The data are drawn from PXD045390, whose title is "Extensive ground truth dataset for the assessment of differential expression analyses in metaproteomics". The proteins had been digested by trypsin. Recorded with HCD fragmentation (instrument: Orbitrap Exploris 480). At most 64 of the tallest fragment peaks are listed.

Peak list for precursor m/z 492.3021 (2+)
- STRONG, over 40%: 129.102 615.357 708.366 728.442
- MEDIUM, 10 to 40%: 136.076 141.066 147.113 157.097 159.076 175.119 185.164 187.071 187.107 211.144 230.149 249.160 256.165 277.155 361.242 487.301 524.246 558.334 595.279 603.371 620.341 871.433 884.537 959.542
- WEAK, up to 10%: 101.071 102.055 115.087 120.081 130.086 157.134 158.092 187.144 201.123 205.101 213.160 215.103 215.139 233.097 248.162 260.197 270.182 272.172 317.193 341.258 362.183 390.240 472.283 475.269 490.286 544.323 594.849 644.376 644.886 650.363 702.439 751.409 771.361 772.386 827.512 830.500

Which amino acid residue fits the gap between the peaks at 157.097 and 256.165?
Difference 99.068, in line with valine (V) (residue mass 99.068).

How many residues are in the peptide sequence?
11 residues.

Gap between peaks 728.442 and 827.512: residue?
Between the peaks lies a gap of 99.070, matching valine (V), for which the residue mass is 99.068.

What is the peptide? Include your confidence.
VGVIGAGIAAR
Certainty: 99%

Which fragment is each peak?
615.357 y7; 129.102 a2; 728.442 y8; 256.165 b3; 175.119 y1; 487.301 y5; 157.097 b2; 558.334 y6; 884.537 y10; 270.182 GVI internal; 317.193 y3; 827.512 y9; 158.092 y1-17
Probable co-eluting peptide: ADVTKEQVLETLK, charge 3, m/z 491.94; its peaks: 147.113 y1; 187.071 b2; 260.197 y2; 361.242 y3; 490.286 y4; 603.371 y5; 702.439 y6; 772.386 b7; 830.500 y7; 959.542 y8